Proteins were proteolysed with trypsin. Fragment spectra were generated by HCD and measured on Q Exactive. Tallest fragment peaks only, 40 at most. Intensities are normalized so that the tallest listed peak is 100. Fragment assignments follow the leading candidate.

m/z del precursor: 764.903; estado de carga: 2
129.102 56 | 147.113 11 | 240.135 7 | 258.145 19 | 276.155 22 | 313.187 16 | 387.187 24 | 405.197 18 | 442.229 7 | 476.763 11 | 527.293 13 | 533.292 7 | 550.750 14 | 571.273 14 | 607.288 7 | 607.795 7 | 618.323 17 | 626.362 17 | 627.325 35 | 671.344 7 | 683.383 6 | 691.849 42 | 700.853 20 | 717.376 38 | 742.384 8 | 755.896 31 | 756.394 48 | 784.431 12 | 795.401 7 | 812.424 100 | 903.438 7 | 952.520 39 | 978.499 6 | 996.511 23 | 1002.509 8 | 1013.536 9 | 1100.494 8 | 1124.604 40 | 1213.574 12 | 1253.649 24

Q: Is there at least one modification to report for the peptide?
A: No, nothing to report.

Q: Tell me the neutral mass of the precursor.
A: Multiplying (m/z − 1.00728) by 2 gives a neutral mass of 1527.791 Da.

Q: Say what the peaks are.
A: y1 +K 147.113, y2 +E 276.155, y3 +E 405.197, y4 +K 533.292, y6 +PS 717.376, y8 +GE 903.438, y9 +V 1002.509, b4 527.293, b5 +V 626.362, b6 +G 683.383, b7 +E 812.424, b9 +PS 996.511, b10 +K 1124.604, b11 +E 1253.649, b11(2+) 627.325, b12(2+) +E 691.849, y1-H2O 129.102, y2-H2O 258.145, y3-H2O 387.187, b7-NH3 795.401, b9-H2O 978.499, b11-H2O(2+) 618.323, a7 784.431, precursor-H2O(2+) 755.896, precursor-NH3(2+) 756.394, int. PSK 313.187, int. EPSK 442.229, int. PSKEE 571.273

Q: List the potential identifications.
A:
#1 RIQEVGEPSKEEK (almost certain, 99%)

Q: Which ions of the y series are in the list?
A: y1, y2, y3, y4, y6, y8 and y9.

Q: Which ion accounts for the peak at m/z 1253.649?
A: You are looking at b11 at m/z 1253.649, which corresponds to the first 11 residues (RIQEVGEPSKE), charge 1+.

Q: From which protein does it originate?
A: Translocation protein SEC62 (SEC62, Q99442), residues 10 to 22.